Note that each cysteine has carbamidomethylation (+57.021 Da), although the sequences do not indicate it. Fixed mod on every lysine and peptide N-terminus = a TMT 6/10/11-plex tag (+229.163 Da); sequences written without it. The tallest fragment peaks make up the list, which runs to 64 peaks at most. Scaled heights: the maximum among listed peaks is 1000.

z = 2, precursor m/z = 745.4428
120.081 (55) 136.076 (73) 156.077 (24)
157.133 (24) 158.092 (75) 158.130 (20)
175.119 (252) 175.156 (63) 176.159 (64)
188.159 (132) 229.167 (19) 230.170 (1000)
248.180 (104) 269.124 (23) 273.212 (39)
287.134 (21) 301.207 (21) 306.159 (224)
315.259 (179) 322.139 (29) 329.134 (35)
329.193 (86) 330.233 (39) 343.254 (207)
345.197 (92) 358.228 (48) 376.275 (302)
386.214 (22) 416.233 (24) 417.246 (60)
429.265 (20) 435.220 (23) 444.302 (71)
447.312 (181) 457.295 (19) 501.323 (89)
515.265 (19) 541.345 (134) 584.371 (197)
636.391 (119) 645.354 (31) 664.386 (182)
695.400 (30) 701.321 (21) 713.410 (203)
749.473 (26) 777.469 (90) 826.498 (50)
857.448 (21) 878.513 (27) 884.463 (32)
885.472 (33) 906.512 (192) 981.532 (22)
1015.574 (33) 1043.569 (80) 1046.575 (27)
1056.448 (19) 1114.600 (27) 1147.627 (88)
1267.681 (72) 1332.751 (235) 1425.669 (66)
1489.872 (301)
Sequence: ITGYIEHAK 99%
PTMs: only the fixed ones
Elemental formula: C63[13C]8H114N14[15N]2O18
Monoisotopic mass: 1488.8706 Da
Explained intensity: 62%
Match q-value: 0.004
Measured neutral mass: 1488.871 Da
Residues the ladder does not order: none
Fragment assignments:
120.081 (55)(none) 136.076 (73)(Imm-Y) 156.077 (24)(none)
157.133 (24)(none) 158.092 (75)(none) 158.130 (20)(none)
175.119 (252)(none) 175.156 (63)(none) 176.159 (64)(none)
188.159 (132)(none) 229.167 (19)(none) 230.170 (1000)(intact tag)
248.180 (104)(none) 269.124 (23)(none) 273.212 (39)(none)
287.134 (21)(none) 301.207 (21)(none) 306.159 (224)(none)
315.259 (179)(a1) 322.139 (29)(internal-TGY) 329.134 (35)(none)
329.193 (86)(none) 330.233 (39)(none) 343.254 (207)(b1)
345.197 (92)(none) 358.228 (48)(none) 376.275 (302)(y1)
386.214 (22)(none) 416.233 (24)(none) 417.246 (60)(none)
429.265 (20)(none) 435.220 (23)(internal-TGYI) 444.302 (71)(b2)
447.312 (181)(y2) 457.295 (19)(none) 501.323 (89)(b3)
515.265 (19)(none) 541.345 (134)(none) 584.371 (197)(y3)
636.391 (119)(a4) 645.354 (31)(none) 664.386 (182)(b4)
695.400 (30)(y4-H2O) 701.321 (21)(none) 713.410 (203)(y4)
749.473 (26)(a5) 777.469 (90)(b5) 826.498 (50)(y5)
857.448 (21)(none) 878.513 (27)(a6) 884.463 (32)(none)
885.472 (33)(none) 906.512 (192)(b6) 981.532 (22)(none)
1015.574 (33)(a7) 1043.569 (80)(b7) 1046.575 (27)(y7)
1056.448 (19)(none) 1114.600 (27)(b8) 1147.627 (88)(y8)
1267.681 (72)(none) 1332.751 (235)(none) 1425.669 (66)(none)
1489.872 (301)(p)

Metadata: Experimental condition: organism: Eulimnogammarus verrucosus; material: whole body; mixed conditions: heat shock (24.6 °C, 24 h), control 6 °C before and after exposition, pooled reference. Protease for the digest: trypsin. Analysis was carried out on Q Exactive. Where isotope peaks gave a fragment's charge, it was converted to its singly charged m/z.